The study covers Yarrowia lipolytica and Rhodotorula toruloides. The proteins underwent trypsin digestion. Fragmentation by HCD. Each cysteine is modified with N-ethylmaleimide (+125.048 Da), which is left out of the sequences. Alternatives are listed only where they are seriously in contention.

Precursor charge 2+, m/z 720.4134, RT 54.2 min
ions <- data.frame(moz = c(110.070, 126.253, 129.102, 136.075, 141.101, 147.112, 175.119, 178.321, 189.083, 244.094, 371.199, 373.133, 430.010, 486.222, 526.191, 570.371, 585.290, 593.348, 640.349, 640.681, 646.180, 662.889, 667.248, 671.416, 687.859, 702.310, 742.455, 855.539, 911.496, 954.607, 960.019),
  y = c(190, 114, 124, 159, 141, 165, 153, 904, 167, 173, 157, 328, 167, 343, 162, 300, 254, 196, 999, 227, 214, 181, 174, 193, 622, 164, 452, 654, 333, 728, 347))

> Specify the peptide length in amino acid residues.
Peptide length = 14 residues.

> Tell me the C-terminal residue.
Lysine (K)

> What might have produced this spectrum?
1. DGAEIVIATPGRLK (prob. 0.99)

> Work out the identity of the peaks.
ion	m/z
y9	954.607
y8	855.539
y7	742.455
b5	486.222
b4	373.133
y5	570.371
b6	585.290
y6	671.416
y13++	662.889
b3	244.094
y1	147.112
y1-H2O	129.102

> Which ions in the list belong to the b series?
b3, b4, b5 and b6.

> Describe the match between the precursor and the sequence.
m/z (calc) = 720.4145; error = -1.5 ppm.

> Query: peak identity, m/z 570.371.
That peak, m/z 570.371, is y5: the last 5 residues (PGRLK), charge 1+.